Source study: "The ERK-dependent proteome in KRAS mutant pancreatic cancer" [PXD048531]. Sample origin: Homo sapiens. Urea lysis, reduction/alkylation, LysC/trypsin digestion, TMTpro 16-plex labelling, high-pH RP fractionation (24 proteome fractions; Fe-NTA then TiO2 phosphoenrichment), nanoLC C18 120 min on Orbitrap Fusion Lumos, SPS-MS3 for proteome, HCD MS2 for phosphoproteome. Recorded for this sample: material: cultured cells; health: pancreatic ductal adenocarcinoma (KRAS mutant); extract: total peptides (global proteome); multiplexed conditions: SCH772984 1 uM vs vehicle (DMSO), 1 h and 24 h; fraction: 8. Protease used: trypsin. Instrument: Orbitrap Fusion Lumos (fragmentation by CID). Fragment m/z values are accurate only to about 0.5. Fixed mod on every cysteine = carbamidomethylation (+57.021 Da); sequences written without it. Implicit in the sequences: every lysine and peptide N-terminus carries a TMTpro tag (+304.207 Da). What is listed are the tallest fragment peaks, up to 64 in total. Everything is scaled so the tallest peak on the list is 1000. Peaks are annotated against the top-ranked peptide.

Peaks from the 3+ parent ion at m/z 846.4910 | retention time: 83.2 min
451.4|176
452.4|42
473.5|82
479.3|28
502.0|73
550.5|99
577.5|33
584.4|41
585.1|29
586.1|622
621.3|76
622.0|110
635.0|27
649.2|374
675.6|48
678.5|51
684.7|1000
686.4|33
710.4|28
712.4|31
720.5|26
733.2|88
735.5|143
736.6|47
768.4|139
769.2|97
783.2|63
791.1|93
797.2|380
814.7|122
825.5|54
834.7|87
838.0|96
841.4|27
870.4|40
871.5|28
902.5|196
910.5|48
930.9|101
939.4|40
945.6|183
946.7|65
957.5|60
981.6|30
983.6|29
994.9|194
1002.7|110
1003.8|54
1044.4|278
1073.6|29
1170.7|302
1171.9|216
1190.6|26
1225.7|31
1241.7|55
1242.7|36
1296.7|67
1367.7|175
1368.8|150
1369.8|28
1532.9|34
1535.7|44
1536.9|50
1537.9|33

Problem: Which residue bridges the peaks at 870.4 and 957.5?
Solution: The observed gap, 87.1, agrees with the residue mass of serine (S), 87.0.

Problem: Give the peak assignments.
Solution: y1+ (451.4), y2+ (550.5), y3+ (678.5), y4+ (735.5), y6+ (945.6), y6++ (473.5), y7+ (1002.7), y7++ (502.0), y8+ (1073.6), y9+ (1170.7), y9++ (586.1), y10+ (1241.7), y13++ (791.1), y14++ (834.7), b5+ (870.4), b6+ (957.5), b6++ (479.3), b8++ (584.4), b9+ (1296.7), b9++ (649.2), b10+ (1367.7), b10++ (684.7), b11++ (733.2), b12+ (1535.7), b12++ (768.4), b13++ (797.2), b15++ (902.5), b16++ (930.9), b17++ (994.9), b18++ (1044.4), y14-H2O++ (825.5), y1+ isotope (452.4), y4+ isotope (736.6), b5+ isotope (871.5), y6+ isotope (946.7), y7+ isotope (1003.8), y9+ isotope (1171.9), y10+ isotope (1242.7), b10+ isotope (1368.8), b12+ isotope (1536.9)

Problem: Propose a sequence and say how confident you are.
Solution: LTHVDSPLEAPAGPLGQVK 99%

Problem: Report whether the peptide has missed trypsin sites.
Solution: None.

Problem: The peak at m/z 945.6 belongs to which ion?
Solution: m/z 945.6 is identified as y6+, representing the last 6 residues (PLGQVK), charge 1+.

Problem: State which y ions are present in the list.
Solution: y1, y2, y3, y4, y6, y7, y8, y9, y10, y13 and y14.